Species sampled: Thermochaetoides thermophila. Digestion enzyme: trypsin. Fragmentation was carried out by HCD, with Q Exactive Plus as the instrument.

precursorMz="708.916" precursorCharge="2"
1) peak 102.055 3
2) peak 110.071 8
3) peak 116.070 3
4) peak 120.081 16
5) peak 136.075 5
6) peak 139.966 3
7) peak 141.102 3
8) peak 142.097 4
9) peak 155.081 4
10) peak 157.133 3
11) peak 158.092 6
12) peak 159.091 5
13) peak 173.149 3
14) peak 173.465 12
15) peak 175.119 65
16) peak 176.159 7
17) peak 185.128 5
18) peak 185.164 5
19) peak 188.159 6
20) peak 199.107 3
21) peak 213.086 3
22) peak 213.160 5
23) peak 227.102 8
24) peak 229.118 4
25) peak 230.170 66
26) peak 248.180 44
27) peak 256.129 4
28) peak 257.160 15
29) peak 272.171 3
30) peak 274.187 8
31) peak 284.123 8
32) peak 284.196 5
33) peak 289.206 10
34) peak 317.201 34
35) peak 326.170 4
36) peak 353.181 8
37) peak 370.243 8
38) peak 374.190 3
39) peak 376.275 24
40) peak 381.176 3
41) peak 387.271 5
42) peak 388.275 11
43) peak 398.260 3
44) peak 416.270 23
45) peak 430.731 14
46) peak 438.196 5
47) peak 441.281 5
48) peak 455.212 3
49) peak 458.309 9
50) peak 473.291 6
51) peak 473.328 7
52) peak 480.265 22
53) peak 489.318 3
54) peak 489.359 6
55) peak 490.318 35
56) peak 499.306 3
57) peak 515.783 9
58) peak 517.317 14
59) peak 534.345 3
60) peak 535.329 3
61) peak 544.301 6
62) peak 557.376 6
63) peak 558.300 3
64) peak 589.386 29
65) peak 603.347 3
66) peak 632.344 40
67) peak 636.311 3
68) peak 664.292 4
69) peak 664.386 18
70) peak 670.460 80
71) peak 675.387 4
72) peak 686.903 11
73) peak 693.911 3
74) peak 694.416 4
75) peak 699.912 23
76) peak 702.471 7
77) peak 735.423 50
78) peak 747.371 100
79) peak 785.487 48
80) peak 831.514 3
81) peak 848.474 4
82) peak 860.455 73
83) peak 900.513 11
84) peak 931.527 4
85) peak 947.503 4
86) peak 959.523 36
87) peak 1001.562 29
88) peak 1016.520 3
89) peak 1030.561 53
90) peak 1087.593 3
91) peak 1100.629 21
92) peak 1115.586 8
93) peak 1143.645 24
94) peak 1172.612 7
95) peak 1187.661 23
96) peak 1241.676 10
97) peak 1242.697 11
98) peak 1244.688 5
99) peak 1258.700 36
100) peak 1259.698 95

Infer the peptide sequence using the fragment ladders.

The 2+ precursor ion, m/z 708.916, has neutral mass 1415.817 Da.

y ladder, starting at 19.018 for water plus a proton, read from the C-terminus:
y1 175.119: +156.101 = R
y2 274.187: +99.068 = V
y3 387.271: +113.084 = L/I
y4 458.309: +71.038 = A
y5 557.376: +99.067 = V
y6 670.460: +113.084 = L/I
y7 785.487: +115.027 = D
y8 900.513: +115.026 = maybe D
y9 1001.562: +101.049 = T
y10 1100.629: +99.067 = V
Whole peptide (MH+) minus the last y ion: 316.20 = S with the terminal +229.16

b ladder as read from the N-terminus, with a proton (1.007) as the base:
b1 317.201: +316.194 = S with the terminal +229.16
b2 416.270: +99.069 = V
b3 517.317: +101.047 = T
b4 632.344: +115.027 = maybe D
b5 747.371: +115.027 = D
b6 860.455: +113.084 = L/I
b7 959.523: +99.068 = V
b8 1030.561: +71.038 = A
b9 1143.645: +113.084 = L/I
From the final b ion to the full peptide (MH+, water subtracted): 255.17 = a gap (could be R + V, in either order)

These steps get as far as [+229.1629]-SVT<115.027>DLVALVR, leaving the gaps open. Leu and Ile weigh the same, so both are written L.

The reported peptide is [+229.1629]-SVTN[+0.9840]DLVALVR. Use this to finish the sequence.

N[+0.9840] accounts for the 115.027 gap (calc. 115.027).
Peptide mass: 1415.819 Da (calculated).

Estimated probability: 0.99
Peak annotations:
157.133: internal-AL-CO
158.092: y1-NH3
175.119: y1
185.128: internal-AL
185.164: internal-LV-CO
213.160: internal-LV
229.118: internal-DL
230.170: whole tag
257.160: y2-NH3
274.187: y2
284.196: internal-LVA
289.206: a1
317.201: b1
370.243: y3-NH3
387.271: y3
388.275: a2
398.260: b2-H2O
416.270: b2
441.281: y4-NH3
458.309: y4
489.318: a3
499.306: b3-H2O
517.317: b3
557.376: y5
632.344: b4
670.460: y6
699.912: prec-H2O(2+)
747.371: b5
785.487: y7
860.455: b6
900.513: y8
931.527: a7
959.523: b7
1001.562: y9
1030.561: b8
1100.629: y10
1143.645: b9